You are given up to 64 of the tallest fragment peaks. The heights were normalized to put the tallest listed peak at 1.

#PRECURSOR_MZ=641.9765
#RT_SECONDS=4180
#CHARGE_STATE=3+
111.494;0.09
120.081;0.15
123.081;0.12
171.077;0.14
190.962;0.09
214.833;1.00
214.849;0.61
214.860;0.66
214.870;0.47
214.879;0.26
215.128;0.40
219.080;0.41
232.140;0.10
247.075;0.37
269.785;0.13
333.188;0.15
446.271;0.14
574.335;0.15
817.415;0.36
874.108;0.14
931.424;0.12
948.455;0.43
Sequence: DMLSELSTVMNEQITGR (fairly confident)
Modifications: none; Intensity explained: 41%; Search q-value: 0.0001; From protein: Dedicator of cytokinesis protein 10 (DOCK10, Q96BY6); Residues: 2136-2152; Observed mass: 1922.908 Da; Residues the ladder does not order: D1-M2, L3-V9, N11-E12, G16-R17
Annotated peaks: y_4-NH3²⁺ 215.128 | a_2 219.080 | y_2 232.140 | b_2 247.075 | y_3 333.188 | y_4 446.271 | y_5 574.335 | y_7 817.415 | y_8-NH3 931.424 | y_8 948.455

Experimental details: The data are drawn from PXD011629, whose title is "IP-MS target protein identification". Recorded for this sample: material: SDS-PAGE gel band of immunoprecipitate; treatment: immunoprecipitation with monoclonal antibody; extract: antibody pull-down, in-gel digest. enzyme=trypsin. Fragmentation | HCD.